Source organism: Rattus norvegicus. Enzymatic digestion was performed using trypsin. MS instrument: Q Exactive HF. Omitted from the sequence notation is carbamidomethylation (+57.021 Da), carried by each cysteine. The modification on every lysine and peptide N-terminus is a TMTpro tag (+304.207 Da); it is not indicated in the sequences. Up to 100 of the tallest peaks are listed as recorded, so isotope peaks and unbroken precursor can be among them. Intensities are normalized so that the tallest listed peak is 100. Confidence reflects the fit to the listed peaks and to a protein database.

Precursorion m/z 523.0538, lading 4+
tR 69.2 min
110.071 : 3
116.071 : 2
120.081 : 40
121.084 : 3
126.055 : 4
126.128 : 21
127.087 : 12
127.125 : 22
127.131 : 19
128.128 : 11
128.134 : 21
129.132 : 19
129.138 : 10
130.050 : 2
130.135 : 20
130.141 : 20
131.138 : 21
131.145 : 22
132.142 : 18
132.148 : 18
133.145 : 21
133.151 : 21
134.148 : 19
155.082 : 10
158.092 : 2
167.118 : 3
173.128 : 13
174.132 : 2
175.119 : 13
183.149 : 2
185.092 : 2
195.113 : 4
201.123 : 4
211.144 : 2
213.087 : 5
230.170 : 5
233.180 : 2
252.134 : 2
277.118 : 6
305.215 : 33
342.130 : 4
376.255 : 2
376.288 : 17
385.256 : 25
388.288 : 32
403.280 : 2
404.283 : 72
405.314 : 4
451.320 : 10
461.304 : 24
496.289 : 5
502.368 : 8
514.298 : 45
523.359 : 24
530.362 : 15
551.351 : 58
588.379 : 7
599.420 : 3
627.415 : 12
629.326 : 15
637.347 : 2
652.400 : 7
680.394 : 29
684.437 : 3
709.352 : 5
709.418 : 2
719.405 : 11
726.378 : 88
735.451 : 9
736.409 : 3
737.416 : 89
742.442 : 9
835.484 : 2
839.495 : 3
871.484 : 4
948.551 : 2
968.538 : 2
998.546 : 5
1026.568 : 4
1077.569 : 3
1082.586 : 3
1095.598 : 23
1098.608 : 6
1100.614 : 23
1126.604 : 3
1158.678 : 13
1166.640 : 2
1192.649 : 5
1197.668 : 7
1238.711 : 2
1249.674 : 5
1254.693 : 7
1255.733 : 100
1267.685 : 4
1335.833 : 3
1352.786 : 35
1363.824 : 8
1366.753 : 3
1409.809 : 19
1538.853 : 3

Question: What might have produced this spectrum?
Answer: VFEGPPKPDEPLR (99%)

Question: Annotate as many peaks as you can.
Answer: Imm-F = 120.081, Imm-F 13C = 121.084, reporter = 126.128, internal GP-28 = 127.087, reporter = 127.125, reporter = 127.131, reporter = 128.128, reporter = 128.134, reporter = 129.132, reporter = 129.138, reporter = 130.135, reporter = 130.141, reporter = 131.138, reporter = 131.145, reporter = 132.142, reporter = 132.148, reporter = 133.145, reporter = 133.151, reporter = 134.148, internal GP = 155.082, y1-17 = 158.092, internal PP-28 = 167.118, y1 = 175.119, internal PL-28 = 183.149, internal PD-28 = 185.092, internal PP = 195.113, internal PL = 211.144, internal PD = 213.087, internal GPP = 252.134, internal FE = 277.118, cleaved tag = 305.215, internal PDE = 342.130, a1 = 376.288, y3 = 385.256, b1 = 404.283, y4-18 = 496.289, internal PK-28 = 502.368, y4 = 514.298, internal PK = 530.362, b2 = 551.351, internal PPK = 627.415, y5 = 629.326, a3 = 652.400, b3 = 680.394, internal GPPK = 684.437, y6-17 = 709.352, a4 = 709.418, b4-18 = 719.405, y6 = 726.378, b4 = 737.416, internal PKPD = 742.442, internal PPKPD = 839.495, internal PKPDE = 871.484, internal PPKPDE = 968.538, y7 = 1158.678, y8-17 = 1238.711, y8 = 1255.733, a7 = 1335.833, y9 = 1352.786, b7 = 1363.824, y10 = 1409.809, y11 = 1538.853

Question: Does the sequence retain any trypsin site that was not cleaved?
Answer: No.

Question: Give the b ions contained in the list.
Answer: b1, b2, b3, b4 and b7.

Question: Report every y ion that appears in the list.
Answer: y1, y3, y4, y5, y6, y7, y8, y9, y10 and y11.